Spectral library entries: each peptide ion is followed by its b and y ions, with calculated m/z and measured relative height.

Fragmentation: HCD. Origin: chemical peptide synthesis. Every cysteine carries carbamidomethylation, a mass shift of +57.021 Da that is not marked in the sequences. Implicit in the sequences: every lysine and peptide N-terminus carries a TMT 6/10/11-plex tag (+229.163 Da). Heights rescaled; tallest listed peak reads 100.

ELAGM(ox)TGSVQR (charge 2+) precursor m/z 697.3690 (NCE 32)
175.119 | 69 = y1
303.178 | 7 = y2
359.213 | 100 = b1
402.246 | 8 = y3
472.297 | 60 = b2
489.278 | 5 = y4
543.334 | 58 = b3
546.299 | 58 = y5
600.355 | 20 = b4
647.347 | 22 = y6
747.391 | 11 = b5
794.383 | 3 = y7
848.439 | 7 = b6
851.404 | 16 = y8
905.460 | 5 = b7
922.441 | 20 = y9
992.492 | 16 = b8
1035.525 | 21 = y10
1091.560 | 10 = b9
1219.619 | 8 = b10

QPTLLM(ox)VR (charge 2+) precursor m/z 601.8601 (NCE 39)
175.119 | 48 = y1
274.187 | 14 = y2
358.229 | 100 = b1
455.282 | 2 = b2
534.307 | 1 = y4
556.329 | 13 = b3
669.413 | 28 = b4
782.497 | 39 = b5
845.491 | 8 = y7
929.533 | 2 = b6

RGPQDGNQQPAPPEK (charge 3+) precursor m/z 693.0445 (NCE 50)
193.639 | 2 = b1++
222.150 | 3 = b2++
270.676 | 6 = b3++
301.689 | 22 = y3++
334.706 | 11 = b4++
350.216 | 8 = y4++
376.276 | 79 = y1
386.271 | 21 = b1
392.219 | 89 = b5++
420.730 | 9 = b6++
443.293 | 5 = b2
477.751 | 27 = b7++
505.318 | 43 = y2
540.346 | 17 = b3
541.781 | 17 = b8++
602.371 | 100 = y3
605.810 | 4 = b9++
668.404 | 9 = b4
699.424 | 57 = y4
770.461 | 4 = y5
783.431 | 37 = b5
840.453 | 7 = b6
954.495 | 23 = b7
1082.554 | 8 = b8
1210.613 | 2 = b9

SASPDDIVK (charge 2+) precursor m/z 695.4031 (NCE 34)
317.202 | 45 = b1
376.276 | 100 = y1
388.239 | 55 = b2
458.271 | 4 = y6++
475.271 | 85 = b3
475.344 | 39 = y2
501.787 | 1 = y7++
588.428 | 85 = y3
687.351 | 58 = b5
703.455 | 56 = y4
802.378 | 93 = b6
818.482 | 5 = y5
915.535 | 43 = y6
1002.567 | 16 = y7
1014.531 | 18 = b8
1073.604 | 11 = y8

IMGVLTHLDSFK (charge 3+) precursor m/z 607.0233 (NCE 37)
343.254 | 12 = b1
376.276 | 26 = y1
474.295 | 6 = b2
488.277 | 19 = y6++
491.291 | 23 = b7++
523.344 | 20 = y2
531.316 | 22 = b3
538.801 | 4 = y7++
547.833 | 6 = b8++
595.343 | 2 = y8++
605.347 | 19 = b9++
610.376 | 63 = y3
630.385 | 60 = b4
648.863 | 3 = b10++
725.403 | 100 = y4
738.908 | 2 = y11++
743.469 | 57 = b5
838.487 | 64 = y5
844.516 | 75 = b6
975.546 | 10 = y6
981.575 | 2 = b7
1076.594 | 4 = y7
1189.678 | 1 = y8

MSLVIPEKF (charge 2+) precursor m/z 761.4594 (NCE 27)
361.211 | 21 = b1
448.243 | 12 = b2
523.344 | 14 = y2
561.327 | 21 = b3
660.395 | 45 = b4
678.920 | 29 = b8++
749.440 | 100 = y4
773.479 | 86 = b5
862.524 | 31 = y5
961.592 | 15 = y6
999.575 | 10 = b7
1074.676 | 7 = y7
1161.708 | 17 = y8

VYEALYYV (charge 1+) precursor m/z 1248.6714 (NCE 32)
281.150 | 2 = y2
329.239 | 36 = b1
492.302 | 22 = b2
621.345 | 67 = b3
692.382 | 100 = b4
805.466 | 84 = b5
968.529 | 43 = b6
1131.592 | 9 = b7

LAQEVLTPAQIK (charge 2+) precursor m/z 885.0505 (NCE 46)
343.254 | 66 = b1
376.276 | 39 = y1
414.291 | 50 = b2
489.360 | 17 = y2
542.350 | 51 = b3
617.418 | 8 = y3
671.393 | 100 = b4
688.456 | 4 = y4
770.461 | 35 = b5
785.508 | 16 = y5
883.545 | 14 = b6
886.556 | 2 = y6
984.593 | 4 = b7
999.640 | 2 = y7

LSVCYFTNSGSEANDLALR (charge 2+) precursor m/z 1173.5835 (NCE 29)
175.119 | 40 = y1
288.203 | 6 = y2
343.254 | 58 = b1
359.240 | 12 = y3
430.286 | 55 = b2
472.324 | 100 = y4
529.355 | 45 = b3
587.351 | 8 = y5
689.385 | 46 = b4
701.394 | 7 = y6
772.431 | 27 = y7
852.449 | 36 = b5
988.506 | 7 = y9
999.517 | 37 = b6
1045.527 | 19 = y10
1100.565 | 28 = b7
1132.559 | 21 = y11
1214.608 | 17 = b8
1246.602 | 23 = y12
1301.640 | 15 = b9
1347.650 | 34 = y13
1358.661 | 6 = b10
1445.693 | 8 = b11
1494.718 | 31 = y14
1574.736 | 11 = b12
1645.773 | 7 = b13
1657.782 | 17 = y15
1759.816 | 3 = b14
1817.812 | 27 = y16
1874.843 | 20 = b15
1916.881 | 6 = y17
1987.927 | 4 = b16